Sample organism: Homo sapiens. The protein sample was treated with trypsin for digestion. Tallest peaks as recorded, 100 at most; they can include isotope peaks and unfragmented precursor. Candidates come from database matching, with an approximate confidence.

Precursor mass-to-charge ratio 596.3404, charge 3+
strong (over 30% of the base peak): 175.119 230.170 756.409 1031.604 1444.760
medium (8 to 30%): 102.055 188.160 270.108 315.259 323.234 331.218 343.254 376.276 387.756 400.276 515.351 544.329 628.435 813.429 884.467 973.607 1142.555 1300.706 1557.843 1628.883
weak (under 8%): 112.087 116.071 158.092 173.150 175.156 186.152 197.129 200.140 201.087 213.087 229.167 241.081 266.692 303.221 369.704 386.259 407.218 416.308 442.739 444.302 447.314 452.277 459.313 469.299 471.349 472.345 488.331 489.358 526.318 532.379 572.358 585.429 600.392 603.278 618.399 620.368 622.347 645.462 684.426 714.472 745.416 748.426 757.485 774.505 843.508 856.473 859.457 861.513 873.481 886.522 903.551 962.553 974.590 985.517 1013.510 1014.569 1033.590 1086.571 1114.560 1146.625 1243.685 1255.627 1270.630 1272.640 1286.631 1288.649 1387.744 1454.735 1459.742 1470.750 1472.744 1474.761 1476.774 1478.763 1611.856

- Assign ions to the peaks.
  102.06 is imm. E, 112.09 is imm. R-NH3, 158.09 is y1-NH3, 175.12 is y1, 201.09 is internal AE, 213.09 is internal PD, 230.17 is whole tag, 266.69 is y2++, 270.11 is internal GPD, 315.26 is a1, 323.23 is y3++, 343.25 is b1, 387.76 is y4++, 400.28 is b2, 452.28 is y5++, 459.31 is a3, 469.30 is b3-H2O, 471.35 is internal IK[TMT6plex], 515.35 is y2-NH3, 526.32 is b4-H2O, 532.38 is y2, 544.33 is b4, 600.39 is internal EIK[TMT6plex], 622.35 is y9++, 628.44 is y3-NH3, 645.46 is y3, 756.41 is b6, 757.49 is y4-NH3, 774.51 is y4, 813.43 is b7, 856.47 is a8, 884.47 is b8, 886.52 is y5-NH3, 903.55 is y5, 974.59 is y6, 985.52 is a9, 1013.51 is b9, 1014.57 is y7-NH3, 1031.60 is y7, 1114.56 is a10, 1142.56 is b10, 1146.63 is y8, 1243.69 is y9, 1255.63 is b11, 1300.71 is y10, 1387.74 is y11, 1444.76 is y12

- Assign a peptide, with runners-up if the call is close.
  [TMT6plex]-LGSGPDGAEEIK[TMT6plex]R [99%]